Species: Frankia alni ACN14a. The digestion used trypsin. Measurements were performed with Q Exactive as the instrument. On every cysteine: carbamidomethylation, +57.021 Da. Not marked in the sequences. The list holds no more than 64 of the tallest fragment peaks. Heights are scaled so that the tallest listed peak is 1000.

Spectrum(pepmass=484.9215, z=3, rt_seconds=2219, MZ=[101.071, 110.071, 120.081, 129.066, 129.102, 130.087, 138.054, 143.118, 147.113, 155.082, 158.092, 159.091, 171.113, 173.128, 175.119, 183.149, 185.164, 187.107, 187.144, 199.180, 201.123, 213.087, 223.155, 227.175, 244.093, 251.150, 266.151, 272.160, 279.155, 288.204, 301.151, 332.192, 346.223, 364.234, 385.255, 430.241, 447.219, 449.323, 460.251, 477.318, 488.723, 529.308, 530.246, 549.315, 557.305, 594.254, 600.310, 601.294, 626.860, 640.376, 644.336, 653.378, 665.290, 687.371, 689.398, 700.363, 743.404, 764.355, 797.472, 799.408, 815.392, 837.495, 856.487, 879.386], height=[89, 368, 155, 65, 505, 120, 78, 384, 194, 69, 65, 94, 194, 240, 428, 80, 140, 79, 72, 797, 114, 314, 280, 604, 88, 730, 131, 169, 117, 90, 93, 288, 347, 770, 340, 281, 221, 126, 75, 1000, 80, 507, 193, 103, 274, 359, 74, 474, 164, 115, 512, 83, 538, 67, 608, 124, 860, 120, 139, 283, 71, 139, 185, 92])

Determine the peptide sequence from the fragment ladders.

Precursor m/z 484.9215, charge 3+, neutral mass 1451.743 Da.

We read the y series from the C-terminus, starting from water plus a proton (19.018):
y1 147.113: +128.095 = K
y3 332.192: +185.079 = a gap consistent with A + N, or G + Q
y4 447.219: +115.027 = D
y5 594.254: +147.035 = M(+15.99)
y6 665.290: +71.036 = A
y7 764.355: +99.065 = V
y8 879.386: +115.031 = D
Interval from the last y ion to the full peptide (MH+): 573.36 = a gap of unknown composition

b series, read from the N-terminus, starting from a proton (1.007):
b2 251.150: +250.143 = a gap consistent with H + L/I
b3 364.234: +113.084 = L/I
b4 477.318: +113.084 = L/I
b6 689.398: +212.080 = a gap consistent with D + P

Across the two ladders, b 477.318 to the complement of y 879.386: 97.05 = P

These singly charged ions give only part of the sequence: [250.143 Da]LLPDVAM[+15.9949]D[185.079 Da]K. L stands for leucine or isoleucine, which have the same mass.

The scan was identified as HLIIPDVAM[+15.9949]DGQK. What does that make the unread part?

- HL: calculated 250.143, observed 250.143
- GQ: calculated 185.080, observed 185.079
Calculated mass 1451.744 Da; observed 1451.743 Da.

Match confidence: 99%
Marked peaks: y1 at 147.113, y3 at 332.192, y4 at 447.219, y5 at 594.254, y6 at 665.290, y7 at 764.355, y8 at 879.386, y9^2 at 488.723, b2 at 251.150, b3 at 364.234, b4 at 477.318, b6 at 689.398, y1-18 at 129.102, y1-17 at 130.087, y6-64 at 601.294, y7-64 at 700.363, y8-64 at 815.392, b3-18 at 346.223, a2 at 223.155, a4 at 449.323, imm Q at 101.071, imm H at 110.071
Likely co-fragmented peptide: ILVDVGPTR [z=2] - y1 at 175.119, b2 at 227.175, y4 at 430.241, y5 at 529.308, y6 at 644.336, y7 at 743.404, y8 at 856.487